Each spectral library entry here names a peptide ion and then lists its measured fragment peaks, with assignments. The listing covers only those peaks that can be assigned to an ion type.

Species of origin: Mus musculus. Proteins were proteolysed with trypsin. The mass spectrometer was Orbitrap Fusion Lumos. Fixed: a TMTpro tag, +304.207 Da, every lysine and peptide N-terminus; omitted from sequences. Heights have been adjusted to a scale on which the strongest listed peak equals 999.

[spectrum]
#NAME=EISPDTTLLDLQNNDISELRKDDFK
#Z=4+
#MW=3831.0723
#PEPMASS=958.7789
185.092 (81) [int. SP]
213.087 (177) [int. PD]
296.123 (178) [int. PDT-H2O]
305.214 (150) [whole tag]
314.134 (69) [int. PDT]
342.202 (56) [int. LLD]
406.262 (58) [a1]
415.183 (50) [int. PDTT]
434.256 (275) [b1]
451.319 (160) [y1]
519.342 (57) [a2]
547.340 (330) [b2]
598.388 (228) [y2]
616.361 (132) [b3-H2O]
634.372 (999) [b3]
713.414 (114) [y3]
846.453 (231) [b5]
929.491 (113) [b6-H2O]
947.498 (237) [b6]
1030.536 (594) [b7-H2O]
1048.544 (279) [b7]
1133.638 (67) [a8]
1143.621 (52) [b8-H2O]
1161.629 (144) [b8]
1389.740 (91) [b10]
1859.090 (142) [y10]
2202.193 (127) [y13]
2313.236 (82) [y14-NH3]
2558.381 (81) [y16]
Match confidence: very high

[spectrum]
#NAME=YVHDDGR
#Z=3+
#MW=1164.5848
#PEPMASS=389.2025
110.071 (999) [imm(H)]
112.087 (39) [imm(R-NH3)]
136.076 (185) [imm(Y)]
158.092 (110) [y1-NH3]
175.119 (229) [y1]
215.114 (42) [y2-NH3]
232.140 (442) [y2]
237.134 (26) [int. VH]
253.094 (56) [int. HD]
305.215 (322) [whole tag]
347.168 (221) [y3]
368.119 (26) [int. HDD]
440.284 (235) [a1]
462.195 (210) [y4]
468.278 (491) [b1]
539.353 (46) [a2]
567.346 (92) [b2]
599.254 (202) [y5]
698.321 (87) [y6]
Match confidence: very high

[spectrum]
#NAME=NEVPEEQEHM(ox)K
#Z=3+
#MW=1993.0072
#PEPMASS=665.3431
110.071 (288) [imm(H)]
227.102 (142) [int. PE]
305.214 (149) [whole tag]
356.146 (129) [int. PEE]
368.211 (188) [y3²⁺]
419.257 (112) [b1]
451.319 (400) [y1]
484.202 (121) [int. PEEQ]
534.357 (458) [y2-CH4SO]
548.299 (480) [b2]
598.356 (132) [y2]
619.372 (158) [a3]
647.368 (999) [b3]
671.415 (388) [y3-CH4SO]
698.838 (84) [b9²⁺]
873.461 (106) [b5]
1002.507 (169) [b6]
1130.564 (106) [b7]
1259.600 (192) [b8]
1283.645 (198) [y8-CH4SO]
1347.653 (82) [y8]
Match confidence: very high

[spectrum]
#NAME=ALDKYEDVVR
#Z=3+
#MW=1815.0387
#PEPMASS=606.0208
136.075 (393) [imm(Y)]
158.092 (67) [y1-NH3]
175.118 (497) [y1]
257.160 (57) [y2-NH3]
305.214 (263) [whole tag]
373.255 (462) [y3]
376.251 (158) [b1]
488.282 (111) [y4]
489.335 (58) [b2]
586.351 (70) [b3-H2O]
604.361 (165) [b3]
1036.662 (66) [b4]
1443.802 (999) [b7]
Match confidence: very high

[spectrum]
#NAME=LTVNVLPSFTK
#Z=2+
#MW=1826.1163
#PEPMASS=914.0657
120.081 (34) [imm(F)]
305.214 (221) [whole tag]
390.303 (163) [a1]
414.233 (52) [int. TVNV]
418.298 (409) [b1]
451.320 (336) [y1]
491.350 (61) [a2]
501.337 (52) [b2-H2O]
519.346 (343) [b2]
552.367 (189) [y2]
618.414 (151) [b3]
699.435 (67) [y3]
732.458 (568) [b4]
768.453 (42) [y4-H2O]
786.466 (92) [y4]
803.528 (138) [a5]
831.525 (530) [b5]
865.513 (50) [y5-H2O]
883.520 (999) [y5]
944.608 (334) [b6]
996.606 (255) [y6]
1209.714 (59) [y8]
Match confidence: very high

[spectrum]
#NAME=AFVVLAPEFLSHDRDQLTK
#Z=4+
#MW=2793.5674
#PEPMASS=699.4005
110.071 (359) [imm(H)]
120.080 (49) [imm(F)]
199.107 (70) [int. PE-CO]
213.159 (20) [int. VL]
227.102 (152) [int. PE]
305.214 (63) [whole tag]
374.170 (78) [int. PEF]
376.251 (103) [b1]
451.319 (134) [y1]
523.320 (332) [b2]
552.366 (126) [y2]
594.393 (59) [a3]
622.388 (839) [b3]
665.452 (34) [y3]
693.461 (22) [a4]
721.456 (999) [b4]
793.509 (31) [y4]
834.541 (263) [b5]
905.578 (138) [b6]
908.531 (31) [y5]
1064.638 (54) [y6]
1179.665 (39) [y7]
1316.724 (69) [y8]
1403.755 (197) [y9]
1516.842 (96) [y10]
1663.909 (188) [y11]
1792.952 (74) [y12]
1872.989 (59) [y13-NH3]
1890.004 (470) [y13]
1961.040 (118) [y14]
2074.127 (37) [y15]
Match confidence: very high